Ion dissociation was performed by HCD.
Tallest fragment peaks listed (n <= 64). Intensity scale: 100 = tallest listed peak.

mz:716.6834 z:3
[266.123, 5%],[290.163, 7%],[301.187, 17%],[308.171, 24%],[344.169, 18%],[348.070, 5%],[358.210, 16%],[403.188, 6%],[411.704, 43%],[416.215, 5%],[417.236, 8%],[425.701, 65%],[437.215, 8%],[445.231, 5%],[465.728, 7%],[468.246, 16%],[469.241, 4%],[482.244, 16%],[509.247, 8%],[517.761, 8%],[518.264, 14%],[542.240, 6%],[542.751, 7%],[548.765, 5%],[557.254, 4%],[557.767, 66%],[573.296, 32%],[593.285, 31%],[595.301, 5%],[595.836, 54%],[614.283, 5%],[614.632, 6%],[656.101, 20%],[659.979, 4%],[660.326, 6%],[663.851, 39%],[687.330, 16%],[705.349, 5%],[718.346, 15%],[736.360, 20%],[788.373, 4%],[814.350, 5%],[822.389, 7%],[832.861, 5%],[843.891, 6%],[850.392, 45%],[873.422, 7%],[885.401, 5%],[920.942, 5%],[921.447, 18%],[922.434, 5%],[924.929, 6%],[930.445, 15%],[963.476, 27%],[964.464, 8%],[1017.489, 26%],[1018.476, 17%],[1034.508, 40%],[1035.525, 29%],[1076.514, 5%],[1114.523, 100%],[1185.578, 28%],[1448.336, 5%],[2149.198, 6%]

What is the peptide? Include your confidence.
#1 GLHHQNYIAPSGHYSQGPGK (prob. 99%)

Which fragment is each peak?
266.123 is internal HQ; 290.163 is b3-H2O; 301.187 is y3; 308.171 is b3; 344.169 is b6++; 358.210 is y4; 417.236 is a4; 425.701 is b7++; 437.215 is y8++; 445.231 is b4; 465.728 is y9++; 469.241 is y5-NH3; 482.244 is b8++; 509.247 is y10++; 517.761 is b9++; 542.240 is internal PSGHY; 548.765 is y11-H2O++; 557.767 is y11++; 573.296 is b5; 593.285 is y12++; 659.979 is y18+++; 687.330 is b6; 718.346 is y7-H2O; 736.360 is y7; 788.373 is b14++; 843.891 is y16-NH3++; 850.392 is b7; 873.422 is y8; 920.942 is y17++; 930.445 is y9; 963.476 is b8; 1017.489 is y10; 1034.508 is b9; 1114.523 is y11; 1185.578 is y12